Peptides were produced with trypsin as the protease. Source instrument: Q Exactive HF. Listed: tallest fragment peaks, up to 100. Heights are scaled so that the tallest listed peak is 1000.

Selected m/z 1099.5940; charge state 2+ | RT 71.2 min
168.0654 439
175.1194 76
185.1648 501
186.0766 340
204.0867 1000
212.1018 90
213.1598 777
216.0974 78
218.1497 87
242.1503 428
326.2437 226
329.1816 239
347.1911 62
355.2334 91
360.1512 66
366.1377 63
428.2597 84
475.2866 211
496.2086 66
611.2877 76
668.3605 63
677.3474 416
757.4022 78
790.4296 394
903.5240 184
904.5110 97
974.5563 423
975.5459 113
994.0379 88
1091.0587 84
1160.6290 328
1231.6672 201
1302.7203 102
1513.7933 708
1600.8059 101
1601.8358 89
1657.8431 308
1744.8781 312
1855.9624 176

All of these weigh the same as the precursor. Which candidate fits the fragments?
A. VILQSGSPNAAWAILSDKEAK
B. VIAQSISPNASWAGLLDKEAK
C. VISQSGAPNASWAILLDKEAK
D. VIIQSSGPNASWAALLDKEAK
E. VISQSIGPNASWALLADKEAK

Option A: VILQSGSPNAAWAILSDKEAK.

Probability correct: 99%
Peak identities: 185.1648 -> a2, 212.1018 -> PN internal, 213.1598 -> b2, 216.0974 -> QS internal, 218.1497 -> y2, 242.1503 -> LQ internal, 326.2437 -> b3, 329.1816 -> y3-H2O, 347.1911 -> y3, 355.2334 -> ILQ internal, 360.1512 -> QSGS internal, 475.2866 -> y4, 668.3605 -> b7-NH3, 677.3474 -> y6, 757.4022 -> y14^2+, 790.4296 -> y7, 903.5240 -> y8, 974.5563 -> y9, 1160.6290 -> y10, 1231.6672 -> y11, 1302.7203 -> y12, 1513.7933 -> y14, 1600.8059 -> y15, 1657.8431 -> y16, 1744.8781 -> y17